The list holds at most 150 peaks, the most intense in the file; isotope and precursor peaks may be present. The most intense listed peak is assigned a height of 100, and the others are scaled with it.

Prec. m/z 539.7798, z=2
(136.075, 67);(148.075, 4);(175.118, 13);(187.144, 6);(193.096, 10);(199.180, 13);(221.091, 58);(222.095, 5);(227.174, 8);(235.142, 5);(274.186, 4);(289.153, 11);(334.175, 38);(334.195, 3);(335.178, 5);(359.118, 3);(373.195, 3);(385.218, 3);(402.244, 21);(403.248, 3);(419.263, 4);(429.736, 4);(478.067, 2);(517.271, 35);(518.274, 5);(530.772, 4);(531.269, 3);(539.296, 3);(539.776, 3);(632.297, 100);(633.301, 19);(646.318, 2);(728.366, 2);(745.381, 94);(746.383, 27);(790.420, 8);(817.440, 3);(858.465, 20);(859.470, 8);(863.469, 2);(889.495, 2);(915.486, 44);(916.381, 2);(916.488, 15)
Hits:
1. YGLLDDQVR, 0.99
PTMs: none
Formula: C47H75N13O16
Theoretical neutral mass: 1077.5455 Da
Explained intensity: 92%
Cleavages seen: 8 of 8
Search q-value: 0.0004
Neutral mass: 1077.545 Da
Residues the ladder does not order: none
Fragment annotation: 136.075 -> Imm-Y; 175.118 -> y1; 193.096 -> a2; 199.180 -> internal LL-CO; 221.091 -> b2; 222.095 -> b2 iso1; 227.174 -> internal LL; 274.186 -> y2; 334.175 -> b3; 335.178 -> b3 iso1; 359.118 -> internal DDQ; 373.195 -> y6++; 385.218 -> y3-NH3; 402.244 -> y3; 403.248 -> y3 iso1; 429.736 -> y7++; 517.271 -> y4; 518.274 -> y4 iso1; 530.772 -> precursor-H2O++; 531.269 -> precursor-H2O++ iso1; 539.776 -> precursor++; 632.297 -> y5; 633.301 -> y5 iso1; 745.381 -> y6; 746.383 -> y6 iso1; 858.465 -> y7; 859.470 -> y7 iso1; 915.486 -> y8; 916.488 -> y8 iso1

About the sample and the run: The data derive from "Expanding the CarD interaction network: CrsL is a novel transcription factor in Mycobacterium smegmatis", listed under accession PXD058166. Taxonomy: Mycolicibacterium smegmatis. Recorded for this sample: material: cells; genotype: CarD-FLAG; treatment: anhydrotetracycline induction; dose: 1 ng/mL anhydrotetracycline; time: exponential phase (6 h); medium: Middlebrook 7H9 with 0.2% glycerol and 0.05% Tween 80; extract: anti-FLAG immunoprecipitation eluate. The digesting enzyme was trypsin. Which instrument and fragmentation? Orbitrap Fusion Lumos and HCD.